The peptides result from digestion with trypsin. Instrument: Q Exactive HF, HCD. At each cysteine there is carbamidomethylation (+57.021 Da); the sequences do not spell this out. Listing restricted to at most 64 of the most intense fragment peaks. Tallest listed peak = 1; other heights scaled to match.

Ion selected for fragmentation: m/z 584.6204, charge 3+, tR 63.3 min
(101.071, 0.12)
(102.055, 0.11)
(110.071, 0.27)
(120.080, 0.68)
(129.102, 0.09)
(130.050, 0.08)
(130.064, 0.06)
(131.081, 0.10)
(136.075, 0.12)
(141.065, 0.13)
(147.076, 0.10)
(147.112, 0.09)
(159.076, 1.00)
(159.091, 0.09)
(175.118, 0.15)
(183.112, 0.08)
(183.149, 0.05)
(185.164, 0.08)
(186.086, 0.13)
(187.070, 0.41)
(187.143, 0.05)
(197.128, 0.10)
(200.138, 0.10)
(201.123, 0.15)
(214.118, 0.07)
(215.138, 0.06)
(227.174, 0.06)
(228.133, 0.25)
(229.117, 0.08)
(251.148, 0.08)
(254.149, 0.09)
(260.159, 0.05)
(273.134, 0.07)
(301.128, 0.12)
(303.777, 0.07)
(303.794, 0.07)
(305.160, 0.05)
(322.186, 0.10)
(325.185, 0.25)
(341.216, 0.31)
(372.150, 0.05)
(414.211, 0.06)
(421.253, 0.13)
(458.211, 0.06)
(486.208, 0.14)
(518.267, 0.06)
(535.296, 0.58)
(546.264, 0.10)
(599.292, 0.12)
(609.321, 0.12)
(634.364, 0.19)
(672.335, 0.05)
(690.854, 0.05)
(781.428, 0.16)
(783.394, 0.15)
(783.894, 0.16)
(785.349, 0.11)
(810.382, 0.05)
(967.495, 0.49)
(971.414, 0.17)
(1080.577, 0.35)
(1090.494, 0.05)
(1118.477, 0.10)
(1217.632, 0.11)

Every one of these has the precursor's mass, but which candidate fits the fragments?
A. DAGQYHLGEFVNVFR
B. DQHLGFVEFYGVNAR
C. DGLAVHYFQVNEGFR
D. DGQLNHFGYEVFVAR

A = DAGQYHLGEFVNVFR.

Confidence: confident, 99%
Peak annotations: 101.071 Q immonium, 102.055 E immonium, 110.071 H immonium, 120.080 F immonium, 136.075 Y immonium, 159.076 a(2), 175.118 y(1), 186.086 internal GQ, 187.070 b(2), 214.118 internal VN, 251.148 internal HL, 273.134 internal YH-CO, 301.128 internal YH, 305.160 y(2)-NH3, 322.186 y(2), 372.150 b(4), 414.211 internal YHL, 421.253 y(3), 486.208 b(9)²⁺, 518.267 y(4)-NH3, 535.296 y(4), 609.321 y(10)²⁺, 634.364 y(5), 690.854 y(11)²⁺, 781.428 y(6), 783.394 y(13)²⁺, 783.894 y(13)²⁺ M+1, 785.349 b(7), 967.495 y(8), 971.414 b(9), 1080.577 y(9), 1090.494 a(10), 1118.477 b(10), 1217.632 y(10)